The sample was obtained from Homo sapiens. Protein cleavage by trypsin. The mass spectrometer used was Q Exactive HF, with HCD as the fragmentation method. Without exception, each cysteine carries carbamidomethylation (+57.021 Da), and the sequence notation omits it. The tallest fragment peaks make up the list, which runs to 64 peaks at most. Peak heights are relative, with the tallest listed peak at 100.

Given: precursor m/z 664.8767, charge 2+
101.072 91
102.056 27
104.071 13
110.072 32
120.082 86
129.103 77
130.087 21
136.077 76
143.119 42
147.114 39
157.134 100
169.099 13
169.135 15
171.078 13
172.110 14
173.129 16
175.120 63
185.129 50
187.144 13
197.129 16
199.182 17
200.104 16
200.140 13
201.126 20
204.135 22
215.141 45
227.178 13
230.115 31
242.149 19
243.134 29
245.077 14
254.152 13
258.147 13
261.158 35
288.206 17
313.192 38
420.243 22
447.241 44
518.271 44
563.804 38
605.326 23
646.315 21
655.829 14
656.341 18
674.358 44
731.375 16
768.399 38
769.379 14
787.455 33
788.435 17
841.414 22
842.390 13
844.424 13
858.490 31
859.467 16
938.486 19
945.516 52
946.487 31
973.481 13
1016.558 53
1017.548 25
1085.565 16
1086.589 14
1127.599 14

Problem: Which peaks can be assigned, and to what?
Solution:
101.072	immonium Q
129.103	y1-H2O
130.087	y1-NH3
147.114	y1
157.134	a2
185.129	b2
204.135	y2
230.115	int. ASA
261.158	y3
313.192	b3
447.241	y4
518.271	y5
563.804	y11-H2O^2
674.358	y6
787.455	y7
858.490	y8
945.516	y9
1016.558	y10
1127.599	y11-NH3

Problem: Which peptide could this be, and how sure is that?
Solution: ALQASALK(fo)AWGGK (high)

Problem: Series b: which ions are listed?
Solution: b2 and b3.

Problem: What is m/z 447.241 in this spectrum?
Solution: m/z 447.241 is assigned as y4, that is, the last 4 residues (WGGK), charge 1+.

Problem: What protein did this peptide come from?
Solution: Fructose-bisphosphate aldolase A (ALDOA, P04075), residues 305 to 317.